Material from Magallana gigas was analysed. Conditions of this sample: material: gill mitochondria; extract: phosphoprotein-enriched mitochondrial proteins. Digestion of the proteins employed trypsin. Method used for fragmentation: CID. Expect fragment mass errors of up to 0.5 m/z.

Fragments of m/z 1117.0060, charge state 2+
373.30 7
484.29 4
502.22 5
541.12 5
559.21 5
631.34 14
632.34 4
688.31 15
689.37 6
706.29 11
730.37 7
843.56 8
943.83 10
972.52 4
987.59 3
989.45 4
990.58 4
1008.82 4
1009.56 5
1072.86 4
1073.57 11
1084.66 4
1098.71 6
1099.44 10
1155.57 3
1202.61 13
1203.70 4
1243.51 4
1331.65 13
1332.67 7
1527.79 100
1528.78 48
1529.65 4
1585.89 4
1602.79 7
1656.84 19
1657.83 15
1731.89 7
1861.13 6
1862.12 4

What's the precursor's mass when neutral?
Mass (neutral) 2231.997 Da, computed as (m/z − 1.00728) × 2.

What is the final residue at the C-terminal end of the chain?
Lysine [K].

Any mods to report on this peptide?
No reportable modification.

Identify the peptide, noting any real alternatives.
ESMTQEPVEETELVEEPEK
Certainty: confident, 99%

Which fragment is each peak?
373.30 (y3), 484.29 (y4-H2O), 502.22 (y4), 559.21 (b5-H2O), 631.34 (y5), 632.34 (y5 isotope), 688.31 (b6-H2O), 706.29 (b6), 730.37 (y6), 843.56 (y7), 943.83 (y16^2), 972.52 (y8), 1073.57 (y9), 1202.61 (y10), 1203.70 (y10 isotope), 1243.51 (b11-H2O), 1331.65 (y11), 1332.67 (y11 isotope), 1527.79 (y13), 1528.78 (y13 isotope), 1585.89 (b14-NH3), 1602.79 (b14), 1656.84 (y14), 1657.83 (y14 isotope), 1731.89 (b15)

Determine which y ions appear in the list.
y3, y4, y5, y6, y7, y8, y9, y10, y11, y13, y14 and y16.